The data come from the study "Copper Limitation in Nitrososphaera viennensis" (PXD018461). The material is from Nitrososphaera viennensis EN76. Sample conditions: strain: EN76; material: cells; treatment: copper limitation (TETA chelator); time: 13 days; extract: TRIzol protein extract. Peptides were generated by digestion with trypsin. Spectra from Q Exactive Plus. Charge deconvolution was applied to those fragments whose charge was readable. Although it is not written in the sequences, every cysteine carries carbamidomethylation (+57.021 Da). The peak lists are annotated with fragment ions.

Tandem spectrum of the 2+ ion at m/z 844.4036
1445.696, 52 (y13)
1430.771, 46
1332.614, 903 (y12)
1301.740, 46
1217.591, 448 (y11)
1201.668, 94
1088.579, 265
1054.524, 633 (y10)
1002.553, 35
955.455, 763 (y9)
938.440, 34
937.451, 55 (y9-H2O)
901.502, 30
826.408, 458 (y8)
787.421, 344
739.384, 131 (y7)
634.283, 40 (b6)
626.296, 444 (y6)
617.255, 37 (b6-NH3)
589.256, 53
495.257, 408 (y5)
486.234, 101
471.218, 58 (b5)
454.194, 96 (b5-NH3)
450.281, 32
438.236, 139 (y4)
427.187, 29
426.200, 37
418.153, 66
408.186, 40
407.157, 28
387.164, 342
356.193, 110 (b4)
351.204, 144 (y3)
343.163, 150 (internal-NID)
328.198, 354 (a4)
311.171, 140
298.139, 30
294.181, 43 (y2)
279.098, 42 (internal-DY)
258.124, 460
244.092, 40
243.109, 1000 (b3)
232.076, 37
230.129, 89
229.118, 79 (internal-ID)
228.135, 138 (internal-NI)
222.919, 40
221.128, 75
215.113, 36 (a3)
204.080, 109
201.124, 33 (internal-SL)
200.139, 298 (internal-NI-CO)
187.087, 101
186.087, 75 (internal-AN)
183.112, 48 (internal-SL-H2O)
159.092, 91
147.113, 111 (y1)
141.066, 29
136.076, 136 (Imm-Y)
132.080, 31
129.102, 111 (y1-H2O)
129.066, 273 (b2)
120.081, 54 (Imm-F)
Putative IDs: {"GANIDYVESLMGSGFK": "99%"}
Mass error: +0.2 ppm
Bonds covered: 14 of 15
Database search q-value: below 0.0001
From protein: Fe-S cluster assembly protein sufA (sufA, A0A060HQK9)
Location: 82-97
Observed mass: 1686.793 Da
Order not shown by the fragments: G1-A2